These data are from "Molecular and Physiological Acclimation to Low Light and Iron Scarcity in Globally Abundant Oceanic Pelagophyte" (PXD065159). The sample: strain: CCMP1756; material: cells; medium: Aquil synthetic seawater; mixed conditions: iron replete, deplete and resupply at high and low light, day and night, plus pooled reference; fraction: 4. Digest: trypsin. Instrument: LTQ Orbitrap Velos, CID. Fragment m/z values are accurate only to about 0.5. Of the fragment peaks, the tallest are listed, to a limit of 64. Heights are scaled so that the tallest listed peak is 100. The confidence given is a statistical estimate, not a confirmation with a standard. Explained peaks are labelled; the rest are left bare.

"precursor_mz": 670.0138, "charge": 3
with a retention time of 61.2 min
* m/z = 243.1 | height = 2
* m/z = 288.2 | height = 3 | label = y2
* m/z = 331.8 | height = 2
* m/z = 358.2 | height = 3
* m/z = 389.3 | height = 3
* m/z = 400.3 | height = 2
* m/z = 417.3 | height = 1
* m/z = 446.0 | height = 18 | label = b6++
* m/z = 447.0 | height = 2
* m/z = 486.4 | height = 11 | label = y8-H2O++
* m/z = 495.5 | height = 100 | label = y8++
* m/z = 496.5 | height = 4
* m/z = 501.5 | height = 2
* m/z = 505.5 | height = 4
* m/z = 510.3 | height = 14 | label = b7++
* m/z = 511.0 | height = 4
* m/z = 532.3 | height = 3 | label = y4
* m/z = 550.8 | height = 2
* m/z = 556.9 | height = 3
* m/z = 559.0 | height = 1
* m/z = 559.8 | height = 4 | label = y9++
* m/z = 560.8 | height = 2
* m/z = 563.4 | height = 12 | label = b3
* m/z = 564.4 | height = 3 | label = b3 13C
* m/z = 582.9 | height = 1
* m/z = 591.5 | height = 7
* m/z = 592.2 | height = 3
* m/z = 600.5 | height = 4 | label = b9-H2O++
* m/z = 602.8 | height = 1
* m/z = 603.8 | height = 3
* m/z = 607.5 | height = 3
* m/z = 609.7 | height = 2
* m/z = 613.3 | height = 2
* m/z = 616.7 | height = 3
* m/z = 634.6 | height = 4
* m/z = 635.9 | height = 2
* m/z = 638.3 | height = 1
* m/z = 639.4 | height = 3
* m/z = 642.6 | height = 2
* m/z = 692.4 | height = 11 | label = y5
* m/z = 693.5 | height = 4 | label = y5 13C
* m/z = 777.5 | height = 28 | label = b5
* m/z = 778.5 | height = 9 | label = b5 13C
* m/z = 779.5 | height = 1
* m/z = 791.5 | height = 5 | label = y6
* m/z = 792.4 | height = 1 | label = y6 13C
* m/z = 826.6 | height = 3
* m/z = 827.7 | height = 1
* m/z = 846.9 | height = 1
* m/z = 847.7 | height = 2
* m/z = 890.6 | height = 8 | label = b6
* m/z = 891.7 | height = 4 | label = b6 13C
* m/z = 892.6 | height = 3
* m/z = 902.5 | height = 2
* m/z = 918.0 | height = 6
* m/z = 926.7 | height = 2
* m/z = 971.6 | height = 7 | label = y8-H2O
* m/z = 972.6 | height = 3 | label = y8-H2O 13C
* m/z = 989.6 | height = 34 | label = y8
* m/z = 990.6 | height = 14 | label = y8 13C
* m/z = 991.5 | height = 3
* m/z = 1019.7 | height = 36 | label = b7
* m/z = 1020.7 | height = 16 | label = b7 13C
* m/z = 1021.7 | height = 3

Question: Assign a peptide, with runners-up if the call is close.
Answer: (+229.16)-AVYVDLEPTVC(+57.02)DEIR
Confidence: 99%
Other contenders: nothing close